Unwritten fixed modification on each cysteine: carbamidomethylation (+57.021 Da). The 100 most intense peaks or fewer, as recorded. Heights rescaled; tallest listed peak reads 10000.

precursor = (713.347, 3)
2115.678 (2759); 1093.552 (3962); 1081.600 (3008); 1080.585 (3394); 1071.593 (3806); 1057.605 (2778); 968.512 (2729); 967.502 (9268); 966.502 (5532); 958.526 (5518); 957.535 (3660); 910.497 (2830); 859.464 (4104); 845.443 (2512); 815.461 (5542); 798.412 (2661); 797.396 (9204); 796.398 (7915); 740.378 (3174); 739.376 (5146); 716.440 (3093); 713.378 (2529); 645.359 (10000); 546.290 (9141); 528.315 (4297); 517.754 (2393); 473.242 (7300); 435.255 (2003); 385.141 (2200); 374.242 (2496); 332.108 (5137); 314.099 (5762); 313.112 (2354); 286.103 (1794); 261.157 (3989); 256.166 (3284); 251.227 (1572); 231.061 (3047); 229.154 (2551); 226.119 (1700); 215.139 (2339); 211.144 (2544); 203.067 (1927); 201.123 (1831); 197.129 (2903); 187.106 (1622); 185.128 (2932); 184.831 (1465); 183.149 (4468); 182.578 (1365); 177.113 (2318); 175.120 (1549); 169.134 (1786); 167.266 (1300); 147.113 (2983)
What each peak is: y1 (147.11), a2 (203.07), b2 (231.06), y2 (261.16), b3-H2O (314.10), b3 (332.11), y3 (374.24), b4-H2O (385.14), int. PIFD (473.24), y5 (546.29), y6 (645.36), y8 (815.46), y10 (1093.55)
Candidate: DDTAPIFDVADYGIVGDLNK
Certainty: probable, 90%
Modified residues: none; Share of listed intensity explained: 32%; Precursor neutral mass: 2137.019 Da; Residues the ladder does not order: A4-A10, D11-Y12, G13-I14, G16-D17

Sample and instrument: The study covers Anaerostipes caccae and Pseudoramibacter alactolyticus. Sample details: material: cells; time: mid-exponential phase. The digestion used trypsin. Fragmentation by HCD; spectra measured on Q Exactive.